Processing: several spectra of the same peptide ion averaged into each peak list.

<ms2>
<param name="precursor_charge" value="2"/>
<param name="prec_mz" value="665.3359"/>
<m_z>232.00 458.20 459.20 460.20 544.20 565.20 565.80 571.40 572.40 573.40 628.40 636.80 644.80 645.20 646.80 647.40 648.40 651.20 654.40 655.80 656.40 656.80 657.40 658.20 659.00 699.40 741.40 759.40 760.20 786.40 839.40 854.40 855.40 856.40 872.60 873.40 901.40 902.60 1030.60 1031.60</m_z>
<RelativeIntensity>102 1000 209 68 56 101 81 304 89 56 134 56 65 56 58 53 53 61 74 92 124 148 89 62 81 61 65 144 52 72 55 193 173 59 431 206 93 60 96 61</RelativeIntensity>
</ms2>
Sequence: SLVEDSQLPEGR - secure
Modified residues: none
Calculated mass: 1328.6572 Da
Cleavages seen: 8 of 11
Ion assignments: 458.20: y4; 872.60: b8; 571.40: y5; 459.20: y4 iso1; 873.40: b8 iso1; 854.40: b8-18; 759.40: b7; 656.40: p-18^2; 232.00: y2; 565.20: y10^2; 1030.60: y9; 901.40: y8; 572.40: y5 iso1; 786.40: y7; 741.40: b7-18; 699.40: y6; 1031.60: y9 iso1; 902.60: y8 iso1; 544.20: b5

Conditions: The sample originates from Danio rerio. Fragmentation type: CID. Fragments were measured at unit resolution, so match them within 0.5 m/z.